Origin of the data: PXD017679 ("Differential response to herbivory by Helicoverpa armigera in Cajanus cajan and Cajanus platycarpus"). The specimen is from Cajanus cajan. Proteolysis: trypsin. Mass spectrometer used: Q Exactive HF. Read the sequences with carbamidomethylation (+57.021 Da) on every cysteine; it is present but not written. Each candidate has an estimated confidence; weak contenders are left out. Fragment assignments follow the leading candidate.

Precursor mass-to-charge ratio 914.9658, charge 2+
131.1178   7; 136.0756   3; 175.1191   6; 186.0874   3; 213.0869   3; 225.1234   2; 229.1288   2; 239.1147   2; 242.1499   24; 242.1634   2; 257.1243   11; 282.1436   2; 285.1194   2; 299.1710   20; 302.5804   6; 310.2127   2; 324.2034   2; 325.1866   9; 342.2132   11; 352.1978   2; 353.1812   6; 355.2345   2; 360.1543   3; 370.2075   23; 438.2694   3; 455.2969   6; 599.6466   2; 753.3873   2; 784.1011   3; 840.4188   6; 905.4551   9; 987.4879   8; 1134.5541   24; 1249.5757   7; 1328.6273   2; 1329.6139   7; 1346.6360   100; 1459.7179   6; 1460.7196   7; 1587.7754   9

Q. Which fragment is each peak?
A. 1346.6360 = y11; 242.1499 = b2; 1134.5541 = y9; 370.2075 = b4; 299.1710 = b3; 257.1243 = internal QGA; 342.2132 = a4; 1587.7754 = y14; 987.4879 = y8; 1329.6139 = y11-NH3; 1460.7196 = y12 13C; 1249.5757 = y10; 353.1812 = b4-NH3; 1459.7179 = y12; 175.1191 = y1; 840.4188 = y7; 213.0869 = internal PD; 136.0756 = imm. Y; 360.1543 = internal PDF; 186.0874 = internal QG; 753.3873 = y6; 225.1234 = b2-NH3; 1328.6273 = y11-H2O; 352.1978 = b4-H2O; 282.1436 = b3-NH3

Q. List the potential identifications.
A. {"LQGAIPDFFSSYTNLR": 0.99}

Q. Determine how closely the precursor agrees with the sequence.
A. The calculated value is m/z 914.9651, and the resulting error is +0.8 ppm.

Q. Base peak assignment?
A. That's y11 at m/z 1346.6360, in other words the last 11 residues (PDFFSSYTNLR), charge 1+.

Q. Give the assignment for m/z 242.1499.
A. The signal at m/z 242.1499 corresponds to b2, namely the first 2 residues (LQ), charge 1+.

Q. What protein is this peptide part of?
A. DNA-damage-repair/toleration protein DRT100 family (KK1_046384, A0A151QRF6), residues 164 to 179.